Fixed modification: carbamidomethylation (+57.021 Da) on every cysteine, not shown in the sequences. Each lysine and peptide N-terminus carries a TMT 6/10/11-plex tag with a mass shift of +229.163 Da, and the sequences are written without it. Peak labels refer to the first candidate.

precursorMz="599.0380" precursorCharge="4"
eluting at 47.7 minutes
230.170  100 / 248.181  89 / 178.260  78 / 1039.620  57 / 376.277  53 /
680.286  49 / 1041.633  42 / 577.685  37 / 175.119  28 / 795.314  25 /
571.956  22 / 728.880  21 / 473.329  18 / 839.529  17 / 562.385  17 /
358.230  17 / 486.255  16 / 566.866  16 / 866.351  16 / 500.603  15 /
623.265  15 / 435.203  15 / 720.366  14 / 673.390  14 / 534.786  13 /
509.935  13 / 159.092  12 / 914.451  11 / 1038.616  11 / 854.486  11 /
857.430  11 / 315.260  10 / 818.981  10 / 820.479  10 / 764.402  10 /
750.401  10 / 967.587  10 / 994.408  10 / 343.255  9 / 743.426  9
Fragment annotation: y1 +R = 175.119 | y3 +ME = 435.203 | y5 +GM = 623.265 | y6 +G = 680.286 | y7 +D = 795.314 | y8 +A = 866.351 | y10 +GA = 994.408 | b4 = 743.426 | b10²⁺ = 728.880 | b10³⁺ = 486.255 | b11²⁺ +A = 764.402 | b11³⁺ = 509.935 | b13²⁺ +AD = 857.430 | b13³⁺ = 571.956 | b15²⁺ +GG = 914.451 | b7-NH3²⁺ = 534.786 | b10-NH3²⁺ = 720.366 | immonium W = 159.092 | tag ion = 230.170
Interpretation: RLEDDRAWQGAADGGMMER [0.98]
Monoisotopic mass: 2392.1215 Da; Taxon: Cricetulus griseus; Precursor neutral mass: 2392.123 Da

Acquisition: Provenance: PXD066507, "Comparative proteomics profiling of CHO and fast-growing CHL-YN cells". organism=Cricetulus griseus. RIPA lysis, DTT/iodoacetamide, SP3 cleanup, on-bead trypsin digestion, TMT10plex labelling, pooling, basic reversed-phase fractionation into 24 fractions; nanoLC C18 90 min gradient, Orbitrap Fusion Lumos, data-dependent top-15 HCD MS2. Proteolytic enzyme: trypsin. The fragmentation method was HCD, and the measurements were made on Orbitrap Fusion Lumos.